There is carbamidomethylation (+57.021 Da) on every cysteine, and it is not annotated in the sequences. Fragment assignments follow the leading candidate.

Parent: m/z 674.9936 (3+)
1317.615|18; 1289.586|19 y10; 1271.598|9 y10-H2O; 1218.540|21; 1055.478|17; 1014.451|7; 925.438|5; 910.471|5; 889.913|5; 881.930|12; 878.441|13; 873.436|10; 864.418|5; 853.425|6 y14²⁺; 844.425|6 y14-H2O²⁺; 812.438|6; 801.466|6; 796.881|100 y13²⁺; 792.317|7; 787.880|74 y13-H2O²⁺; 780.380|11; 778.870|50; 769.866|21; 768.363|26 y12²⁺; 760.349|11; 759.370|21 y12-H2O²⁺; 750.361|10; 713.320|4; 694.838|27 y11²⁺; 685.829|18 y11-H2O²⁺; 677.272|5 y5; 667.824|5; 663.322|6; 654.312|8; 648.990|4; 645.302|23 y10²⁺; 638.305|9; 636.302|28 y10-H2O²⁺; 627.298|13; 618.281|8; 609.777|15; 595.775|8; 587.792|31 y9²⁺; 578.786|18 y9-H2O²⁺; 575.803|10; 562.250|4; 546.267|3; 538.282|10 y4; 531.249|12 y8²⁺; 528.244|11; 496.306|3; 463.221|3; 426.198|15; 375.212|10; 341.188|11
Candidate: ESTLGFVDLLRDDYVEK and an aluminium ion in place of three protons (+23.958 Da), position not fixed by the fragments - high, 90%
Source protein: Ribulose bisphosphate carboxylase large chain (rbcL, O03042); Position in protein: 340-356; Taxon: Arabidopsis thaliana; Neutral mass: 2021.959 Da

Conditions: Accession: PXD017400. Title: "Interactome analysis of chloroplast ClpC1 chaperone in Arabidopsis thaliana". Sampled organism(s): Arabidopsis thaliana. Conditions of this sample: material: rosette leaf, StrepTactin affinity eluate. Proteins were cut into peptides with trypsin. MS used: Q Exactive.